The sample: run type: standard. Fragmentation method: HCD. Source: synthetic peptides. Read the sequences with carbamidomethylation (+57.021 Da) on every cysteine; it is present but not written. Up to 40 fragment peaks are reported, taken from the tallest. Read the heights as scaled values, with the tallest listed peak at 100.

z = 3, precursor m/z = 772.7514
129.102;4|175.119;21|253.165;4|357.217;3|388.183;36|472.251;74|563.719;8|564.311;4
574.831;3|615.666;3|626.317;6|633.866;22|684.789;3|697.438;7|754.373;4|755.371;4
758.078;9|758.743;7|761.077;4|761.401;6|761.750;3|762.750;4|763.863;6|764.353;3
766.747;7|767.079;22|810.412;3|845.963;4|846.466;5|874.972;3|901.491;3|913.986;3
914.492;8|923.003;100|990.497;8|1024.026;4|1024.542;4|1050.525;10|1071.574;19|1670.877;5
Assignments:
y1+ +R: 175.119
y6+: 697.438
y11++: 633.866
y15++: 845.963
y17++ +PG: 923.003
y19++ +SD: 1024.026
b4+: 472.251
b6+ +PG: 626.317
b10+: 1050.525
b15++: 810.412
b20++: 1071.574
y10-NH3++: 574.831
y17-H2O++: 913.986
y17-NH3++: 914.492
b2-NH3+: 253.165
precursor-H2O+++: 766.747
precursor-NH3+++: 767.079
y15++ iso1: 846.466
Call: LRSDPGPPTETPSQRPSPLKR - fairly high, 90%
Molecular formula: C99H166N32O32 | Calculated monoisotopic mass: 2315.2346 Da | Bonds covered: 6 of 20 | Neutral mass: 2315.232 Da